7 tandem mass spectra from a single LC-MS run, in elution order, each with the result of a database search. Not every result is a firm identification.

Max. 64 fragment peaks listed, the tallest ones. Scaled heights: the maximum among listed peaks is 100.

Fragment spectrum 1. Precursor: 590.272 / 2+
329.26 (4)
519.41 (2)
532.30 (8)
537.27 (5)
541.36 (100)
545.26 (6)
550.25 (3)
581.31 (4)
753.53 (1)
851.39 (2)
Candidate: [TMT6plex]-SHT[Phospho]SEGPR, 45%; else [TMT6plex]-S[Phospho]HTSEGPR, 40%
Localization is not certain.
Organism: Mus musculus
Peak labels for the first candidate: 329.26: y3 +GPR, 545.26: y5 +SE, 851.39: b5, 537.27: b3-H3PO4, 753.53: b5-H3PO4, 541.36: precursor-H3PO4²⁺, 581.31: precursor-H2O²⁺

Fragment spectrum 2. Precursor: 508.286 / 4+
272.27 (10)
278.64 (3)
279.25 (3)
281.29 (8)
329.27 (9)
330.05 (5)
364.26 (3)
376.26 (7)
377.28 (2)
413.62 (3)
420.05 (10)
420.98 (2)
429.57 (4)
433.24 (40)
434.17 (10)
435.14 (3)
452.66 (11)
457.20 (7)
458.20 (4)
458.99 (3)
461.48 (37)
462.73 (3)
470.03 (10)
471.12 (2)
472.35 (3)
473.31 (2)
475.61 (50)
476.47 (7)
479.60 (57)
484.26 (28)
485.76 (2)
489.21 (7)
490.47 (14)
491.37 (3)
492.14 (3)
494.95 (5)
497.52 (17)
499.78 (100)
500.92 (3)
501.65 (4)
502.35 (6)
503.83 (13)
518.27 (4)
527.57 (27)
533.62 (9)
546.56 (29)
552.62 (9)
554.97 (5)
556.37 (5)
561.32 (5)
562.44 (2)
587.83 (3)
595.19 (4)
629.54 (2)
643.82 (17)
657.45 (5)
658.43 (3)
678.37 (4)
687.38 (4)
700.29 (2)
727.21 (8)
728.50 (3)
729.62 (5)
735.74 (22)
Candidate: [TMT6plex]-NIVTPRT[Phospho]PPPSQGK[TMT6plex], 55%; else [TMT6plex]-NIVTPRTPPPS[Phospho]QGK[TMT6plex], 40%
Localization is not certain.
Organism: Mus musculus
Peak labels for the first candidate: 376.26: y1 +K[TMT6plex], 433.24: y2 +G, 561.32: y3 +Q, 281.29: y3²⁺, 457.20: b2 +[TMT6plex]-NI, 556.37: b3 +V, 657.45: b4 +T, 546.56: b7²⁺ +PRT[Phospho], 643.82: b9²⁺ +PP, 735.74: b11²⁺ +PS, 461.48: y7-H2O²⁺, 497.52: b7-H3PO4²⁺, 503.83: precursor-H2O⁴⁺, 377.28: y1+i, 434.17: y2+i, 562.44: y3+i

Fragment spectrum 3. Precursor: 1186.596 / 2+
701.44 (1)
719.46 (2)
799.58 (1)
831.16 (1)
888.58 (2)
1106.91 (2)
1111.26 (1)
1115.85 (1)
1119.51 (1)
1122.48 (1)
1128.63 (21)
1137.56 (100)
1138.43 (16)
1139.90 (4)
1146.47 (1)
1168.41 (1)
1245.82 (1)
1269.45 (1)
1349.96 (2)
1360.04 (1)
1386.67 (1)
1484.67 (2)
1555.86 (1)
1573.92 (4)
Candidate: [TMT6plex]-ASS[Phospho]EDTLNK[TMT6plex]PGSASSGVAR, 30%; else [TMT6plex]-AS[Phospho]SEDTLNK[TMT6plex]PGSASSGVAR, 25%
Localization is not certain.
Peak labels for the first candidate: 888.58: y10, 1573.92: y14, 1484.67: b9, 701.44: b5-H3PO4, 1137.56: precursor-H3PO4²⁺

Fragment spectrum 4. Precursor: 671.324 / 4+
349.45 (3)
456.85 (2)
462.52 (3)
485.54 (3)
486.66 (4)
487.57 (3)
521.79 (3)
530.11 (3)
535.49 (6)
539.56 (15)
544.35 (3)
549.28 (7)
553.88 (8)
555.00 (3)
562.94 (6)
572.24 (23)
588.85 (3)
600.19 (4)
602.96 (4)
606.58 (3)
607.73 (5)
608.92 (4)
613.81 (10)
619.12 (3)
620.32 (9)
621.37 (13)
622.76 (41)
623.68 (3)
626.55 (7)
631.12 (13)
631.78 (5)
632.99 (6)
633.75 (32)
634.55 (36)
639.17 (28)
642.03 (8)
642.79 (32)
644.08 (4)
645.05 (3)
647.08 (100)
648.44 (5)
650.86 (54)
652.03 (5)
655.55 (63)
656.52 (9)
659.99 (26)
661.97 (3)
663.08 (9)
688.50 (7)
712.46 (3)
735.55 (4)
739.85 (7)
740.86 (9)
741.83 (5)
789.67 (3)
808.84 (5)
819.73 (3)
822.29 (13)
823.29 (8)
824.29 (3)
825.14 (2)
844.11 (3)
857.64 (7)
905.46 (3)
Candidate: [TMT6plex]-ILVSSSRPQS[Phospho]PDHM[Oxidation]SDASISSR, 75%; else [TMT6plex]-ILVSSS[Phospho]RPQSPDHM[Oxidation]SDASISSR, 10%; else [TMT6plex]-ILVSS[Phospho]SRPQSPDHM[Oxidation]SDASISSR, 5%
Localization is not certain.
Organism: Mus musculus
Peak labels for the first candidate: 549.28: y5, 620.32: y6 +A, 822.29: y8 +SD, 553.88: y10²⁺ +HM[Oxidation], 659.99: y12²⁺ +PD, 572.24: b13³⁺, 650.86: y12-H2O²⁺, 633.75: b10-H3PO4²⁺, 739.85: b12-H3PO4²⁺, 539.56: b13-H3PO4³⁺, 647.08: precursor-H3PO4⁴⁺, 823.29: y8+i

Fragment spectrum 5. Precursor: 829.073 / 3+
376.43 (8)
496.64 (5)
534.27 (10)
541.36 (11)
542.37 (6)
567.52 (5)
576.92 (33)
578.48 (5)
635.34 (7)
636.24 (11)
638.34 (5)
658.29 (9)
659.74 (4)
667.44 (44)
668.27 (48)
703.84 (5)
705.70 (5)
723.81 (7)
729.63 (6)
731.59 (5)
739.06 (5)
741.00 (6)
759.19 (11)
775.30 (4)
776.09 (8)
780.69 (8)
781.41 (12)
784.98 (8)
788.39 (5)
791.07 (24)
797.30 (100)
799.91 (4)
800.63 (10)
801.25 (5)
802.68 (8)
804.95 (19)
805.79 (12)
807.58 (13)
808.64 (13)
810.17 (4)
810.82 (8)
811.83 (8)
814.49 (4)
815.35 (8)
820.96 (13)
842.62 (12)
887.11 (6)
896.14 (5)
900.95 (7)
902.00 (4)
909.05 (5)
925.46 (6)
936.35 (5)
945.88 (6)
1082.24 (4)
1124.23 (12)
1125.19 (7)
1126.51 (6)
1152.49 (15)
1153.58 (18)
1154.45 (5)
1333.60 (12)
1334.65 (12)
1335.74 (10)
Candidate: [TMT6plex]-RQSES[Phospho]IAAPPVASEDM[Oxidation]DK[TMT6plex], 45%; else [TMT6plex]-RQS[Phospho]ESIAAPPVASEDM[Oxidation]DK[TMT6plex], 30%; else [TMT6plex]-RQSESIAAPPVAS[Phospho]EDM[Oxidation]DK[TMT6plex], 10%
Localization is not certain.
Organism: Mus musculus
Peak labels for the first candidate: 376.43: y1 +K[TMT6plex], 638.34: y3 +M[Oxidation]D, 1333.60: y10, 667.44: y10²⁺, 541.36: b7²⁺, 1152.49: b8 +A, 759.19: b12²⁺, 802.68: b13²⁺ +S, 658.29: y10-H2O²⁺, 1334.65: y10+i

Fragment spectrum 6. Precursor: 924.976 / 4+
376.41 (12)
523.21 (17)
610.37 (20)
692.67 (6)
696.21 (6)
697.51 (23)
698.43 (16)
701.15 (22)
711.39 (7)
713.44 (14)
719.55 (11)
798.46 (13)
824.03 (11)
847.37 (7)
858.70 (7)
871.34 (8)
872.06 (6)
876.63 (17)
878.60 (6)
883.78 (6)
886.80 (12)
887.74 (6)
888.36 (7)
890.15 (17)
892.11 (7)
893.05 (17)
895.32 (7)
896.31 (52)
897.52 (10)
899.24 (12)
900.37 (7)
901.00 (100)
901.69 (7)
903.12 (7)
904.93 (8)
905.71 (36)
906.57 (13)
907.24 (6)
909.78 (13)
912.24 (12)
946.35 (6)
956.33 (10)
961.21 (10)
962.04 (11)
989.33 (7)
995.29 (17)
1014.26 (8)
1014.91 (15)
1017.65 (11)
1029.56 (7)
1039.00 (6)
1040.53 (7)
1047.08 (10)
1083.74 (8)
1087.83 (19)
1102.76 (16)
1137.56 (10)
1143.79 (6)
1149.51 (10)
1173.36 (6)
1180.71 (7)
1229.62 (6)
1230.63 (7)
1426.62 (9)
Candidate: [TMT6plex]-EK[TMT6plex]EPTK[TMT6plex]PLES[Phospho]PTS[Phospho]PVSNETTSSFK[TMT6plex], 80%; else [TMT6plex]-EK[TMT6plex]EPTK[TMT6plex]PLES[Phospho]PT[Phospho]SPVSNETTSSFK[TMT6plex], 10%
Localization is not certain.
Organism: Mus musculus
Peak labels for the first candidate: 376.41: y1 +K[TMT6plex], 523.21: y2 +F, 610.37: y3 +S, 697.51: y4 +S, 798.46: y5 +T, 1229.62: y9, 713.44: y11²⁺ +PV, 896.31: y14²⁺ +PTS[Phospho], 1426.62: y21²⁺, 701.15: b6²⁺, 904.93: b10-H3PO4²⁺, 1087.83: b13-H3PO4²⁺

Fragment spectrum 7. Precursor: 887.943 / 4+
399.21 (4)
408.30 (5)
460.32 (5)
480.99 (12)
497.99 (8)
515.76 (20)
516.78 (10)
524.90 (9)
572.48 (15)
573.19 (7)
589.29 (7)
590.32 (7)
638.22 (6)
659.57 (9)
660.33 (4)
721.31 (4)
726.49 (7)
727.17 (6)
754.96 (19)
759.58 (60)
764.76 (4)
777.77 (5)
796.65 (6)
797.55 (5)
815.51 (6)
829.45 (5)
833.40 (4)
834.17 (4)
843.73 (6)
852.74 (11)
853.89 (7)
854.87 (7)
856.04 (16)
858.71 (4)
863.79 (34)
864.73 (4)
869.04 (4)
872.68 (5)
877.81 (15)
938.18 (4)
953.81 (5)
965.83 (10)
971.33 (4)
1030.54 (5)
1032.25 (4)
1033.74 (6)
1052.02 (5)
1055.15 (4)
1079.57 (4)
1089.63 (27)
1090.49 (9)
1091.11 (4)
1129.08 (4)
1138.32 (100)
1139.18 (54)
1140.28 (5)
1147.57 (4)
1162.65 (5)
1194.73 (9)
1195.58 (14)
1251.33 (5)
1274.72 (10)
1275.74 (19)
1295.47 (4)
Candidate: [TMT6plex]-MVQASSQSLLPPAQDRPRSPVPSAFS[Phospho]DQSR, 30%; else [TMT6plex]-MVQASSQSLLPPAQDRPRS[Phospho]PVPSAFSDQSR, 25%; else [TMT6plex]-MVQASSQSLLPPAQDRPRSPVPSAFSDQS[Phospho]R, 25%; else [TMT6plex]-MVQASSQSLLPPAQDRPRSPVPS[Phospho]AFSDQSR, 10%
Localization is not certain.
Organism: Mus musculus
Peak labels for the first candidate: 1089.63: y19²⁺, 1138.32: y20²⁺ +P, 1194.73: y21²⁺ +L, 1251.33: y22²⁺ +L, 460.32: b2 +[TMT6plex]-MV, 659.57: b4 +QA, 833.40: b6 +SS, 524.90: b8²⁺ +QS, 1274.72: b10 +LL, 721.31: y6-H3PO4, 815.51: b6-H2O, 863.79: precursor-H3PO4⁴⁺

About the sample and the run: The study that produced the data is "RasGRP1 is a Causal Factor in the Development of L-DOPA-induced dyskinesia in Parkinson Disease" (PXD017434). The sample originates from Mus musculus. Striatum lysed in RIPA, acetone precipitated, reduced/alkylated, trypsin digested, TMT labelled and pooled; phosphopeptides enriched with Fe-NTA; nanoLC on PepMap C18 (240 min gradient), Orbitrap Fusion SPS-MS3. Sample conditions: material: striatum; treatment: L-DOPA; extract: phosphopeptide enrichment (Fe-NTA). The digest was prepared with trypsin. Data were collected with CID fragmentation on Orbitrap Fusion. Fragment masses are of low resolution, good to about 0.5 m/z.